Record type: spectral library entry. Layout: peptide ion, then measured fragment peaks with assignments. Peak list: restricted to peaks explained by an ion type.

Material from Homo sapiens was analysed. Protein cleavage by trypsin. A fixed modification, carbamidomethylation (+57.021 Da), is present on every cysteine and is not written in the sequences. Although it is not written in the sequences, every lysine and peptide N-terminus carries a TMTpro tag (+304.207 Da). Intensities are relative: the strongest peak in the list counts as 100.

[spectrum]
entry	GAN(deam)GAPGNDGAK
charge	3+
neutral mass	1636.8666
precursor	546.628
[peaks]
1) 155.081 | 15 <int(PG)>
2) 269.124 | 24 <int(PGN)>
3) 305.214 | 14 <tag ion>
4) 362.235 | 9 <b(1)>
5) 384.151 | 32 <int(PGND)>
6) 405.277 | 4 <a(2)>
7) 433.272 | 12 <b(2)>
8) 441.172 | 5 <int(PGNDG)>
9) 451.319 | 70 <y(1)>
10) 481.764 | 7 <y(7)++>
11) 505.330 | 7 <y(2)-NH3>
12) 522.356 | 21 <y(2)>
13) 548.299 | 44 <b(3)>
14) 579.377 | 48 <y(3)>
15) 605.320 | 100 <b(4)>
16) 648.362 | 75 <a(5)>
17) 658.346 | 5 <b(5)-H2O>
18) 676.357 | 94 <b(5)>
19) 694.404 | 19 <y(4)>
20) 808.447 | 6 <y(5)>
21) 830.431 | 7 <b(7)>
22) 848.442 | 10 <y(6)-NH3>
23) 865.468 | 16 <y(6)>
Probability: 0.99

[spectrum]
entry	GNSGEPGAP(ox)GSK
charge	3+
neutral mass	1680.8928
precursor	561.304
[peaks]
1) 143.081 | 15 <int(P(ox)G-CO)>
2) 155.081 | 61 <int(PG)>
3) 171.076 | 15 <int(P(ox)G)>
4) 226.118 | 26 <int(PGA)>
5) 258.107 | 4 <int(P(ox)GS)>
6) 305.213 | 13 <tag ion>
7) 345.707 | 6 <y(4)-H2O++>
8) 354.713 | 25 <y(4)++>
9) 362.235 | 10 <b(1)>
10) 448.282 | 5 <a(2)>
11) 451.318 | 25 <y(1)>
12) 476.277 | 21 <b(2)>
13) 535.315 | 7 <a(3)>
14) 538.350 | 32 <y(2)>
15) 545.300 | 4 <b(3)-H2O>
16) 563.310 | 17 <b(3)>
17) 577.362 | 4 <y(3)-H2O>
18) 592.336 | 5 <a(4)>
19) 595.372 | 49 <y(3)>
20) 602.320 | 5 <b(4)-H2O>
21) 603.303 | 3 <b(4)-NH3>
22) 620.331 | 38 <b(4)>
23) 708.419 | 79 <y(4)>
24) 721.378 | 49 <a(5)>
25) 732.347 | 4 <b(5)-NH3>
26) 749.372 | 100 <b(5)>
27) 836.476 | 5 <y(6)>
28) 903.447 | 13 <b(7)>
29) 946.489 | 4 <a(8)>
30) 974.485 | 4 <b(8)>
31) 975.484 | 5 <b(8) isotope>
Probability: 0.90